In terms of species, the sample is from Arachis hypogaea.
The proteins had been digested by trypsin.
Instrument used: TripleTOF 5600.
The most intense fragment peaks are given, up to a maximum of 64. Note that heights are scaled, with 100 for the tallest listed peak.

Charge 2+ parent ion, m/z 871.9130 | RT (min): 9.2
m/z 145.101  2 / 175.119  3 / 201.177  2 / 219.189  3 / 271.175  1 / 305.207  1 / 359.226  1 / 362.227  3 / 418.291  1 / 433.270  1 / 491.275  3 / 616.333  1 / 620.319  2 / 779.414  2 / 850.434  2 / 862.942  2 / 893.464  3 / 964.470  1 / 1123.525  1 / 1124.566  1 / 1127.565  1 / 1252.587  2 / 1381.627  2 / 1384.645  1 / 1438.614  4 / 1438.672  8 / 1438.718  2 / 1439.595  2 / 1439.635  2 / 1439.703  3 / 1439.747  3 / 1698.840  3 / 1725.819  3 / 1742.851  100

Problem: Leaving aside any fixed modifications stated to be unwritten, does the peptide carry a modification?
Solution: Yes, this peptide carries an iTRAQ 8-plex tag on the N-terminus.

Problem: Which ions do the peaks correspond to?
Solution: 175.12 y1, 616.33 y5, 779.41 y6, 893.46 y7, 1123.53 y9, 1252.59 y10, 1381.63 y11, 362.23 b1, 491.28 b2, 620.32 b3, 964.47 b6, 271.18 y2-17, 1438.61 b10-17, 1742.85 prec

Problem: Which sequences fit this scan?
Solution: [+304.2054]-GEETENYQEAIR
Chance of being right: 0.99

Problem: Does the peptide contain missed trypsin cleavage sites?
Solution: Zero.

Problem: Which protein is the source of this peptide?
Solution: Protein argonaute (Ahy_A07g031552, A0A445C479), residues 200 to 211.

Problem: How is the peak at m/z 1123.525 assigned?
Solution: The identity of the m/z 1123.525 peak is y9: the last 9 residues (TENYQEAIR), charge 1+.

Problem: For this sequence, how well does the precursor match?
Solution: The theoretical m/z is 871.9286, which gives an error of -17.8 ppm.